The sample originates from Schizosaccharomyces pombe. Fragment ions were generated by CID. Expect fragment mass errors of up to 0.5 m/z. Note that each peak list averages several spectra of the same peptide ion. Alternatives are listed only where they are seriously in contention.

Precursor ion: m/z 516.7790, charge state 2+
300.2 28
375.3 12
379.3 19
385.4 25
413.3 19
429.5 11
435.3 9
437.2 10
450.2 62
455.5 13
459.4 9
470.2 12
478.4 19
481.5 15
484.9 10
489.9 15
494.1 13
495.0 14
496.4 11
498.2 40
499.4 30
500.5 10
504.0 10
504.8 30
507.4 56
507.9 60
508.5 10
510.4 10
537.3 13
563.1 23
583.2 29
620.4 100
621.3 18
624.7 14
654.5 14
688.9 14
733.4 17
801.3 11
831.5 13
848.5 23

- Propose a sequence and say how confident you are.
  LADIGIAM[Oxidation]GR - almost certain, 99%

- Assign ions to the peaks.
  379.3	y3 +M[Oxidation]GR
450.2	y4 +A
620.4	y6 +GI
733.4	y7 +I
848.5	y8 +D
300.2	b3 +LAD
413.3	b4 +I
470.2	b5 +G
583.2	b6 +I
654.5	b7 +A
801.3	b8 +M[Oxidation]
831.5	y8-NH3
507.9	parent-H2O²⁺
621.3	y6 13C

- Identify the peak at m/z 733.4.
  m/z 733.4 corresponds to y7, i.e. the last 7 residues (IGIAMGR), charge 1+.

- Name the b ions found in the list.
  b3, b4, b5, b6, b7 and b8.

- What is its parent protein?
  Calcium-transporting ATPase 1 (pmr1, O59868), residues 637 to 646.

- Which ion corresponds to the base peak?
  That peak, m/z 620.4, is y6: the last 6 residues (GIAMGR), charge 1+.